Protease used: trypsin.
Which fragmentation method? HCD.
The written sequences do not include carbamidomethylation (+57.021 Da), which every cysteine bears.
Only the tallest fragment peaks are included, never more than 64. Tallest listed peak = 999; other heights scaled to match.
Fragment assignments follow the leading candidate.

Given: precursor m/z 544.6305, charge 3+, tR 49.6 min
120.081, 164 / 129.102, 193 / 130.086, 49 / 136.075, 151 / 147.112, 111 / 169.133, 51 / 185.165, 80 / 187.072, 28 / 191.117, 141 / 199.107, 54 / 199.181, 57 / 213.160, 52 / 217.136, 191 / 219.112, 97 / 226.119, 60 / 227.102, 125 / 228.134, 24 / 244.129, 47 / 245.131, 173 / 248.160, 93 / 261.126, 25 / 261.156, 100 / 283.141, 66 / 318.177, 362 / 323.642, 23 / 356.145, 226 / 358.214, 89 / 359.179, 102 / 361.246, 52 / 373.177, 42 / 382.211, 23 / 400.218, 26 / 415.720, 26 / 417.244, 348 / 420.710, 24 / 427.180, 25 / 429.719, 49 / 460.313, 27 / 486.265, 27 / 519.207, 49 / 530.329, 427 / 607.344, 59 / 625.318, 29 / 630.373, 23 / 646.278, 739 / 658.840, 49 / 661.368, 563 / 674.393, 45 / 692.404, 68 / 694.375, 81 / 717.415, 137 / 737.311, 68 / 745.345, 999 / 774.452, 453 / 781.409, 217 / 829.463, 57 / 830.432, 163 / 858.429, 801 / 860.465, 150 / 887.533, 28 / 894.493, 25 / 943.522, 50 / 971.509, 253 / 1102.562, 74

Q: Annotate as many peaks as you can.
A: 147.112 [y1] | 261.156 [y2] | 318.177 [y3] | 417.244 [y4] | 530.329 [y5] | 661.368 [y6] | 774.452 [y7] | 887.533 [y8] | 646.278 [b6] | 323.642 [b6++] | 745.345 [b7] | 373.177 [b7++] | 858.429 [b8] | 429.719 [b8++] | 971.509 [b9] | 486.265 [b9++] | 1102.562 [b10] | 129.102 [y1-H2O] | 130.086 [y1-NH3] | 244.129 [y2-NH3] | 400.218 [y4-NH3] | 420.710 [b8-H2O++] | 830.432 [a8] | 943.522 [a9] | 185.165 [internal VI-CO] | 213.160 [internal VI] | 217.136 [internal IM-CO] | 245.131 [internal IM] | 358.214 [internal IIM]

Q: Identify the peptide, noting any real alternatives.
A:
  TERGSDVIIMLVGNK, 0.99

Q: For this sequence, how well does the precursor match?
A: m/z calculated: 544.6310. Resulting error: -1.0 ppm.

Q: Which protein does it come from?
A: Ras-related protein Rab-6A (RAB6A, P20340), residues 113 to 127; the same sequence is also encoded elsewhere (other genes: 1).

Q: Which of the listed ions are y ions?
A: y1, y2, y3, y4, y5, y6, y7 and y8.

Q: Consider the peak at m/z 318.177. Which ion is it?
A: Peak at m/z 318.177, assigned y3: the last 3 residues (GNK), charge 1+.